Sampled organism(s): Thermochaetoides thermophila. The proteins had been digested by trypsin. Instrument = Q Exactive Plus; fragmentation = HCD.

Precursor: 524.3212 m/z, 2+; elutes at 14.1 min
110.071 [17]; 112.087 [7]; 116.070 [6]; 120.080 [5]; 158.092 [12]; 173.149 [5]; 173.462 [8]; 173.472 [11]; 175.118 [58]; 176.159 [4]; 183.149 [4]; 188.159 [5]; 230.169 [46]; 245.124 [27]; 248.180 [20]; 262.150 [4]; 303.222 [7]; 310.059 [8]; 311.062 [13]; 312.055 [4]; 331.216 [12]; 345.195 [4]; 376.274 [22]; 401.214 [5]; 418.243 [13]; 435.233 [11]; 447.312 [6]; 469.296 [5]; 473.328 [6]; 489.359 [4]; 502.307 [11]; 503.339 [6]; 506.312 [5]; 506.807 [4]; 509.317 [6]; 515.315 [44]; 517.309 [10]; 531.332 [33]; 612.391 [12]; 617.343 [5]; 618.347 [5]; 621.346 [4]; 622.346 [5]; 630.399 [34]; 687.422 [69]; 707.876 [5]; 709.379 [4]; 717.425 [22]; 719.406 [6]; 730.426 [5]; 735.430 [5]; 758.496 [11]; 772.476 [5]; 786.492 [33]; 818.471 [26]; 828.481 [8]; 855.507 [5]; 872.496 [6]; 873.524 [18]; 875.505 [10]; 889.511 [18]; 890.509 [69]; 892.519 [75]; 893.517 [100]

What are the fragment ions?
112.087: imm. R-NH3, 158.092: y(1)-NH3+, 175.118: y(1)+, 230.169: tag ion, 245.124: y(2)-NH3+, 262.150: y(2)+, 303.222: a(1)+, 331.216: b(1)+, 401.214: y(4)-NH3+, 418.243: b(2)+, 503.339: a(3)+, 515.315: precursor-H2O++, 517.309: y(5)+, 531.332: b(3)+, 612.391: b(4)-H2O+, 630.399: b(4)+, 687.422: b(5)+, 717.425: y(7)+, 758.496: a(6)+, 786.492: b(6)+, 855.507: b(7)-H2O+, 873.524: b(7)+

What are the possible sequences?
- (+229.16)-TSLVGVSR | 0.99

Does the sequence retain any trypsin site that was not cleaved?
No, none.